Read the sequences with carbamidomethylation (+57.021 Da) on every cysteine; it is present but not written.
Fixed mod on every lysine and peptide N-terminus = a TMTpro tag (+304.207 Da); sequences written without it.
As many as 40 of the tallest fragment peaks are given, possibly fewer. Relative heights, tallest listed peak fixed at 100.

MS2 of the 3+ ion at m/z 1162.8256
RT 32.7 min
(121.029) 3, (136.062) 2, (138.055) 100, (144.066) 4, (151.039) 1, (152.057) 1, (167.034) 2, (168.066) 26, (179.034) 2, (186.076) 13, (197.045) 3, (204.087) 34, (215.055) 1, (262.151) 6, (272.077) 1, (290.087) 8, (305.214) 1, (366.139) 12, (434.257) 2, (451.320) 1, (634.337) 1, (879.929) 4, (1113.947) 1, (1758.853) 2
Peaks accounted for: no ion series assigned
Peptide candidates: no reliable match
Precursor neutral mass: 3485.455 Da

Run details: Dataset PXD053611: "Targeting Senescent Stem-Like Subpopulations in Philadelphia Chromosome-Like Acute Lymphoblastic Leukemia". The sample was taken from Mus musculus. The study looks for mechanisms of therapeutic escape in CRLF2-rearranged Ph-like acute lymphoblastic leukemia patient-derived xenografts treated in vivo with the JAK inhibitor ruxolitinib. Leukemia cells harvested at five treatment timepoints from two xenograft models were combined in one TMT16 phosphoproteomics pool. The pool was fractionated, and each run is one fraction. Recorded for this sample: run type: fraction series; material: leukemia cells from xenograft; health: CRLF2-rearranged Ph-like B-cell acute lymphoblastic leukemia; treatment: ruxolitinib in vivo; extract: TiO2 phosphopeptide enrichment; mixed channels: ruxolitinib 0, 3, 7, 28, 56 days in two xenograft models; fraction: 8. Digestion protease: trypsin. Acquisition: HCD on Q Exactive HF.